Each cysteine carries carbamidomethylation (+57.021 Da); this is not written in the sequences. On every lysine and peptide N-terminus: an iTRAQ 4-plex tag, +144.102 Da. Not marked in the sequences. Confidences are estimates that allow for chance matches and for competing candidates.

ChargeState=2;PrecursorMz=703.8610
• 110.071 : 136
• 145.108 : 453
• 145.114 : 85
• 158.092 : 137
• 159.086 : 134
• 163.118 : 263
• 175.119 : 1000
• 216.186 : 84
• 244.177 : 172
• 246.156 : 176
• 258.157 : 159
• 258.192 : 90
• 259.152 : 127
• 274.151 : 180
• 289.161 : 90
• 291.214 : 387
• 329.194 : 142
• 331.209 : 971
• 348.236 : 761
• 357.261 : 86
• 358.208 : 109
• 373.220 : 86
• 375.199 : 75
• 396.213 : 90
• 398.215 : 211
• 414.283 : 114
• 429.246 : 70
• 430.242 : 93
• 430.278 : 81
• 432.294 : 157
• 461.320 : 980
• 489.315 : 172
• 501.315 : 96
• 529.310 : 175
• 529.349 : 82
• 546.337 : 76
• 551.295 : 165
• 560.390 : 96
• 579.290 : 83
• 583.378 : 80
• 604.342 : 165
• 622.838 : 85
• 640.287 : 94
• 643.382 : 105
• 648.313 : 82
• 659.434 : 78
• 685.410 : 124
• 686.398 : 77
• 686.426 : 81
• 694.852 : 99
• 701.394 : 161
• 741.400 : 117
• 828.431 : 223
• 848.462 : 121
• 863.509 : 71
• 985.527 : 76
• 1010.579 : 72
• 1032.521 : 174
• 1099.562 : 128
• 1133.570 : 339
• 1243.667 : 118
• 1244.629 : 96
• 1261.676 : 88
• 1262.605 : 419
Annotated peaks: y1 (175.12), y5 (604.34), y6 (741.40), y7 (828.43), y9 (1032.52), y10 (1133.57), b1 (274.15), b2 (375.20), b4 (579.29), y1-NH3 (158.09), y2-H2O (258.16), b5-H2O (648.31), a1 (246.16), a4 (551.30), precursor-H2O²⁺ (694.85), imm H (110.07), tag ion (145.11)
Assignment: ETGFSHSQITR
Chance of being right: 0.99
Chemical formula: C57[13C]3H95N18[15N]O20
Theoretical neutral mass: 1405.7072 Da
Mass error: +0.2 ppm
Intensity explained: 32%
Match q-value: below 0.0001
Residues the ladder does not order: G3-F4, S7-T10

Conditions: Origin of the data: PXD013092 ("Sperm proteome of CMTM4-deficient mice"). The material is from Mus musculus. Recorded for this sample: material: sperm; itraq mix: Cmtm4 knockout and wild type. Digestion enzyme: trypsin. What were the spectra measured on? Q Exactive.